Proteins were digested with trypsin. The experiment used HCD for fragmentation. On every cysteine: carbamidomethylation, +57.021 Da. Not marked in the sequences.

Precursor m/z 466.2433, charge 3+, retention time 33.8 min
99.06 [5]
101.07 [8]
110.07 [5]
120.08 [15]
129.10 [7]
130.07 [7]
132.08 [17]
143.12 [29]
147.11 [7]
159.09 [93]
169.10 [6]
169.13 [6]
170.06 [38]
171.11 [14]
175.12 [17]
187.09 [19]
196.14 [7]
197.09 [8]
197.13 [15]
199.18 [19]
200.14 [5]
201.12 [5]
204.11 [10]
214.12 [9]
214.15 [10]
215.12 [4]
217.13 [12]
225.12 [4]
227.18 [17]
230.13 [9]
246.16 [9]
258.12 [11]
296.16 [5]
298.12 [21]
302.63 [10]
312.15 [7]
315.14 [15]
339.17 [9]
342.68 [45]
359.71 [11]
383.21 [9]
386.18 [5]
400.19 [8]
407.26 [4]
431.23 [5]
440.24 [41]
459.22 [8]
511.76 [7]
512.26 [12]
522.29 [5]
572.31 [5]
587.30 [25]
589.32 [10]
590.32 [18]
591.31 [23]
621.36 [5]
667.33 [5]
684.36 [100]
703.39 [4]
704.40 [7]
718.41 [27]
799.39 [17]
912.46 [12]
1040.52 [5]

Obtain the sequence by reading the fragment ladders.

At charge 3+, a precursor m/z of 466.2433 gives a neutral mass of 1395.708 Da.

The y ladder begins at 19.018 (water plus a proton) and is read from the C-terminus:
y1 175.12: +156.10 = R
y2 246.16: +71.04 = A
y3 383.21: +137.05 = H
y4 440.24: +57.03 = G
y5 587.30: +147.06 = F
y6 684.36: +97.06 = P
y7 799.39: +115.03 = D
y8 912.46: +113.07 = L/I
y9 1040.52: +128.06 = Q
Step from the final y ion to the whole peptide (MH+): 356.20 = a stretch of undetermined residues

Reading, N- to C-terminus: [gap 356.20]QLDPFGHAR (unresolved stretches are given as masses). Any L could be I.

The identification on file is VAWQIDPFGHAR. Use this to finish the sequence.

VAW accounts for the 356.20 gap (calc. 356.185).
Whole peptide: calculated 1395.705 Da, measured 1395.708.

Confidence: very strong, 99%
Peaks accounted for:
| m/z | ion |
|---|---|
| 101.07 | imm. Q |
| 110.07 | imm. H |
| 120.08 | imm. F |
| 143.12 | a2 |
| 159.09 | imm. W |
| 171.11 | b2 |
| 175.12 | y1 |
| 230.13 | internal AW-CO |
| 246.16 | y2 |
| 258.12 | internal AW |
| 315.14 | internal WQ |
| 342.68 | y6++ |
| 383.21 | y3 |
| 386.18 | internal AWQ |
| 400.19 | y7++ |
| 440.24 | y4 |
| 511.76 | y9-H2O++ |
| 512.26 | y9-NH3++ |
| 587.30 | y5 |
| 667.33 | y6-NH3 |
| 684.36 | y6 |
| 799.39 | y7 |
| 912.46 | y8 |
| 1040.52 | y9 |